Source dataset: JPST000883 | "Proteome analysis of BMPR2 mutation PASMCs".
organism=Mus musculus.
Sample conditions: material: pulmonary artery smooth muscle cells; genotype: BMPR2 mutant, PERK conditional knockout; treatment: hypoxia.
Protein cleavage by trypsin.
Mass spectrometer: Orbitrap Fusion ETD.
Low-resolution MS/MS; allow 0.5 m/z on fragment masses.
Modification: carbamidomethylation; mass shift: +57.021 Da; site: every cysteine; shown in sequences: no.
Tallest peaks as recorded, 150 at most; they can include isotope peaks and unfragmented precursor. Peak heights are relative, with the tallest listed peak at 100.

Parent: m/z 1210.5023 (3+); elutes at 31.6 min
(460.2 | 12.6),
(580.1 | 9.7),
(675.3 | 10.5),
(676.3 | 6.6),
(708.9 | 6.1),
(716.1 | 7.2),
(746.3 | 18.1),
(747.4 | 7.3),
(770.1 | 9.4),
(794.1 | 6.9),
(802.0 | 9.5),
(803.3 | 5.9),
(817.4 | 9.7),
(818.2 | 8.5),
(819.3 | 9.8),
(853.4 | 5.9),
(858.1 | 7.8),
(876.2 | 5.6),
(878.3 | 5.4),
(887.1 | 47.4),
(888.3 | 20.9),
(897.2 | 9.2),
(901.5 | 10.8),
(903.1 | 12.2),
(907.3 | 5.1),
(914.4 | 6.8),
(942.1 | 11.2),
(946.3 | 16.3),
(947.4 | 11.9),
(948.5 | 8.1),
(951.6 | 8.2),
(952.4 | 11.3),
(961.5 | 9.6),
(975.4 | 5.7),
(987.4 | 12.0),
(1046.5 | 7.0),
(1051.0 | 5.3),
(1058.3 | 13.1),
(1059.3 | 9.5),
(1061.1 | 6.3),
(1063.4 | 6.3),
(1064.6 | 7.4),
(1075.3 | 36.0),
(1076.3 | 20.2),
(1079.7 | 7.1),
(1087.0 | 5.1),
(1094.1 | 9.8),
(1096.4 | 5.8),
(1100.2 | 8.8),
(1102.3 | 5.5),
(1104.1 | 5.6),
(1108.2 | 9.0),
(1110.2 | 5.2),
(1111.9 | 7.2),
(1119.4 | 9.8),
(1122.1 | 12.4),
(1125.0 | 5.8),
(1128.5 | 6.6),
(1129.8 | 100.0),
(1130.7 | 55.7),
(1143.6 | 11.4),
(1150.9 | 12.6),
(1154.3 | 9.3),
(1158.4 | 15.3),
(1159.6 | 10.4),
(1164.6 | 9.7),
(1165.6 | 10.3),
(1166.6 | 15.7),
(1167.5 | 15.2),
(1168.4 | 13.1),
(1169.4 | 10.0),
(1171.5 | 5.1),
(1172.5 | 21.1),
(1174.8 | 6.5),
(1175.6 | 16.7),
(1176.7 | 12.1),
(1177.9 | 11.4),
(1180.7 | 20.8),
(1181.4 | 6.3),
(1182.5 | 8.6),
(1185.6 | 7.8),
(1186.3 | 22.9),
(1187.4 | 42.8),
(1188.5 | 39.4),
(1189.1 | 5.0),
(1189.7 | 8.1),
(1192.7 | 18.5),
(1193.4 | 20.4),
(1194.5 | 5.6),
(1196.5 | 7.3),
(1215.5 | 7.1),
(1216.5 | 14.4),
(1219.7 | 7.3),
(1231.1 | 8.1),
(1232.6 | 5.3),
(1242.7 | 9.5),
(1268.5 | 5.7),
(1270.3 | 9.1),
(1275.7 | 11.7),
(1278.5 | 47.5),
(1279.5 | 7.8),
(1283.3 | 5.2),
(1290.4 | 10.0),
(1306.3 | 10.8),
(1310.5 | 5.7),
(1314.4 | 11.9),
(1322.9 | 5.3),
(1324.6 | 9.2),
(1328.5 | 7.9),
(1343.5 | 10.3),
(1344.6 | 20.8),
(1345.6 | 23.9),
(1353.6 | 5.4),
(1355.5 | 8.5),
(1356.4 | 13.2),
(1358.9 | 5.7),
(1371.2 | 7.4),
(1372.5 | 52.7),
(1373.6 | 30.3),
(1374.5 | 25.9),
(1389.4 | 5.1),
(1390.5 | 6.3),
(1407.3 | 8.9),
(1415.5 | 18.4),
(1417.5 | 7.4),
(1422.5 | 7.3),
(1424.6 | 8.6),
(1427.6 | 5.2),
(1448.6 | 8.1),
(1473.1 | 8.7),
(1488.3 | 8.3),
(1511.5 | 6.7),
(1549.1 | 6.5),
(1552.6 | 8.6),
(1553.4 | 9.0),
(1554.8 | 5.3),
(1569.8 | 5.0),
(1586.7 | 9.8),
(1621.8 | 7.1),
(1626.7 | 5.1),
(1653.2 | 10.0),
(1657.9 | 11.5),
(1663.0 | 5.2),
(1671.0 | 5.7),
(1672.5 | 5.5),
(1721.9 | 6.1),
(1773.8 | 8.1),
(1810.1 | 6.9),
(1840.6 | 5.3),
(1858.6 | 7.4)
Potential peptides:
1. WENEEEEEEPAPTSAEGEGNAEGPDAEAGSASTPR - 90%
Modified residues: none
Theoretical neutral mass: 3628.4833 Da
Precursor error: +0.5 ppm
Intensity explained: 37%
Backbone bonds with an ion: 16 of 34
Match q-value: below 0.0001
Source protein: Voltage-gated hydrogen channel 1 (Hvcn1, Q3U2S8)
Residues: 45-79
Precursor neutral mass: 3628.485 Da
Residues whose order the peaks leave open: W1-E2, N3-E6, E9-A11, P12-S14, G17-E18, P24-E27, G29-A31, S32-R35
Explained peaks: 460.2 (y4), 675.3 (y7), 746.3 (y8), 747.4 (y8 M+1), 817.4 (b6), 887.1 (y19(2+)), 946.3 (b7 or y10), 951.6 (y20(2+)), 987.4 (y21(2+)), 1051.0 (b19(2+)), 1058.3 (b8-NH3), 1059.3 (b8-NH3 M+1), 1075.3 (b8), 1076.3 (b8 M+1), 1108.2 (b20(2+)), 1129.8 (y24(2+)), 1143.6 (b21(2+)), 1158.4 (y12), 1187.4 (b9-NH3), 1188.5 (b9-NH3 M+1), 1215.5 (y13), 1278.5 (y27(2+)), 1344.6 (y14), 1355.5 (b11-NH3), 1372.5 (b11), 1373.6 (b11 M+1), 1407.3 (y29(2+)), 1415.5 (y15), 1552.6 (b13-H2O), 1586.7 (y17), 1657.9 (y33(2+))